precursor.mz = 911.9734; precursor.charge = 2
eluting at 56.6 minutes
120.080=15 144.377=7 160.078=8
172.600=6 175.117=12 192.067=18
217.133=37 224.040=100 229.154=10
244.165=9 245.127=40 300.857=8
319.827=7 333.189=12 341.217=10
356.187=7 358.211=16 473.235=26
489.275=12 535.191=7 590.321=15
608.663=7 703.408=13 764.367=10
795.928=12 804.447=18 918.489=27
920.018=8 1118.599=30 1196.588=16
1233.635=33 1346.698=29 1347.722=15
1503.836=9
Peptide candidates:
* MTPFLDSLNTLTGVSAR, 0.99
Elemental formula: C79H131N21O26S; Calculated monoisotopic mass: 1821.9295 Da; Backbone bonds with an ion: 10 of 16; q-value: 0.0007; Precursor neutral mass: 1821.932 Da; Order not fixed by the main ion series: M1-T2, P3-F4, L5-D6, S7-L8, G13-V14, S15-A16
Interpreted peaks: imm(F) = 120.080; y1 = 175.117; y3 = 333.189; internal PFL = 358.211; internal PFLD = 473.235; y5 = 489.275; y6 = 590.321; y7 = 703.408; y15^2+ = 795.928; y8 = 804.447; y9 = 918.489; y11 = 1118.599; b11 = 1233.635; y13 = 1346.698

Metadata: The digesting enzyme was trypsin. Source instrument: Q Exactive HF.